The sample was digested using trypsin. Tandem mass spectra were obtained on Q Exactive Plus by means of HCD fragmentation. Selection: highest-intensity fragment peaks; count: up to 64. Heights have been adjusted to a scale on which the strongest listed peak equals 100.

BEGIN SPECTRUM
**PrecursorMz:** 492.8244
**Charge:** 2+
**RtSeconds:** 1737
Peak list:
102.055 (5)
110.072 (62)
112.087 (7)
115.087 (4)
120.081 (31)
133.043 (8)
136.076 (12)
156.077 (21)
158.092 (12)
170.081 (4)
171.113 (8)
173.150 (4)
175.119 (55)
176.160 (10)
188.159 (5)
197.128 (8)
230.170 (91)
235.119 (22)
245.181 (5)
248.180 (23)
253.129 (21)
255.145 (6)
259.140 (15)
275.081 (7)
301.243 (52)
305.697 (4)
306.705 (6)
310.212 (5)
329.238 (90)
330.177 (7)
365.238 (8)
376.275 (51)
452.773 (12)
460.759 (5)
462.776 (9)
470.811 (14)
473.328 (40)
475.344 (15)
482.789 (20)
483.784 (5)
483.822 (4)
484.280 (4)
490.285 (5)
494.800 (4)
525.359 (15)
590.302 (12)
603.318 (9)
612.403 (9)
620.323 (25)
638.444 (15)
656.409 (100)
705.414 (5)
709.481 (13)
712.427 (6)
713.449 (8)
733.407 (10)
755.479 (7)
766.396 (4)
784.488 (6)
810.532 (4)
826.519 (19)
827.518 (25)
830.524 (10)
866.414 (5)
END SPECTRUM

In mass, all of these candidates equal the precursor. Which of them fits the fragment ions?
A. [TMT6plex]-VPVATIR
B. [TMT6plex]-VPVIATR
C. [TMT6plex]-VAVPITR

Final answer: B, [TMT6plex]-VPVIATR.

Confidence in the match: confident
Annotated peaks: 112.087 is immonium R-NH3; 158.092 is y_1-NH3; 175.119 is y_1; 230.170 is whole tag; 259.140 is y_2-NH3; 301.243 is a_1; 310.212 is PVI internal; 329.238 is b_1; 330.177 is y_3-NH3; 483.822 is prec-H2O^2; 525.359 is b_3; 638.444 is b_4; 656.409 is y_6; 709.481 is b_5; 810.532 is b_6